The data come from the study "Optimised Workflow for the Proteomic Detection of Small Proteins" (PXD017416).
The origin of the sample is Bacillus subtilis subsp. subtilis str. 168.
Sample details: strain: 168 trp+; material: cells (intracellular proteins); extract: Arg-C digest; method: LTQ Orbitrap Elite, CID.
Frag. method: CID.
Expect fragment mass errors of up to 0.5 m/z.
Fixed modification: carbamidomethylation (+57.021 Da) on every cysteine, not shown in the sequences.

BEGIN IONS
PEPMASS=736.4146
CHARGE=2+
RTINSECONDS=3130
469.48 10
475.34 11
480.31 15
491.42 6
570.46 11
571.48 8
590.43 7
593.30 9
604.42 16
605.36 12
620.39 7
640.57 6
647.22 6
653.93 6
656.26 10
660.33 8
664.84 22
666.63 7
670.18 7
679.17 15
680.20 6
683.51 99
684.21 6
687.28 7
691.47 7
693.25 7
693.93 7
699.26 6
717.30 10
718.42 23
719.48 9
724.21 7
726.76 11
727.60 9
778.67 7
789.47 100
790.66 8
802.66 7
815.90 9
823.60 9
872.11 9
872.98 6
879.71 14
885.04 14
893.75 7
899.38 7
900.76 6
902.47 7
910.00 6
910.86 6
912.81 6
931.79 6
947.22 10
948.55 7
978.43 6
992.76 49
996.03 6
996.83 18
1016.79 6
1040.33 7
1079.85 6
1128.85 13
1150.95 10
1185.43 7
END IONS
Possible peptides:
  TLKLNIPVISAGMD: 99%
Chemical formula: C65H114N16O20S | Error: +2.1 ppm | Bonds covered: 7 of 13 | From protein: Inosine-5'-monophosphate dehydrogenase (guaB, P21879) | Position in protein: 39-52 | Protein's organism: Bacillus subtilis | Termini: one end was not made by the enzyme | Order not fixed by the main ion series: T1-N5, P7-V8, M13-D14
What each peak is: y5 at 480.31; b5 at 570.46; y6 at 593.30; b12^2 at 604.42; b6-NH3 at 666.63; b6 at 683.51; y8 at 789.47; y8 13C at 790.66; b8 at 879.71; y9 at 902.47; b9 at 992.76; b10 at 1079.85; b11 at 1150.95